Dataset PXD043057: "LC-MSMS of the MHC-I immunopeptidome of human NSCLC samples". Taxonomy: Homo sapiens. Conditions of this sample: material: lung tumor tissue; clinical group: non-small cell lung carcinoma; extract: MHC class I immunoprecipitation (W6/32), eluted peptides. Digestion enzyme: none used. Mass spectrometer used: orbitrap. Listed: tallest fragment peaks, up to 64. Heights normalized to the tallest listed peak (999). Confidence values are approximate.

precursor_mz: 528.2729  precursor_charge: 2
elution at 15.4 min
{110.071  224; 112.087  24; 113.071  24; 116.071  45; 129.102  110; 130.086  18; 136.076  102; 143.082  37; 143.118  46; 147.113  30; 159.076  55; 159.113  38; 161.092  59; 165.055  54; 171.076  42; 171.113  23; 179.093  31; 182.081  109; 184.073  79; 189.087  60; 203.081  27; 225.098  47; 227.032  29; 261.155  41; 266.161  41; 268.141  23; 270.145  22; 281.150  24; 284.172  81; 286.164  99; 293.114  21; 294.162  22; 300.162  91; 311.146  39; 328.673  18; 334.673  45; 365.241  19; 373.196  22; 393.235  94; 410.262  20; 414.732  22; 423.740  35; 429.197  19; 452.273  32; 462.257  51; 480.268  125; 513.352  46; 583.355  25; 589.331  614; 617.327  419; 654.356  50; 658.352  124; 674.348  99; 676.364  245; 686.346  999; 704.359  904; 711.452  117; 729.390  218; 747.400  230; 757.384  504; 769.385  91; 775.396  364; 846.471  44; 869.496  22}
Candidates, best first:
1) RVHSHSAVY - very high
Theoretical neutral mass: 1054.5308 Da | Precursor mass error: +0.4 ppm | Share of listed intensity explained: 72% | Source protein: Serine palmitoyltransferase 3 (SPTLC3, Q9NUV7) | Position in protein: 391-399 | Taxon: Homo sapiens
What each peak is: b6-H2O (686.346), b6 (704.359), a5 (589.331), b7-H2O (757.384), b5 (617.327), b7 (775.396), a6 (676.364), a7 (747.400), immonium H (110.071), b4 (480.268), y1 (182.081), immonium Y (136.076), b3 (393.235), b5-H2O++ (300.162), int SA (159.076), b4-H2O (462.257), int HS (225.098), int AV-CO (143.118), a4 (452.273), immonium R-NH3 (112.087), y2 (281.150), int AV (171.113), a3 (365.241)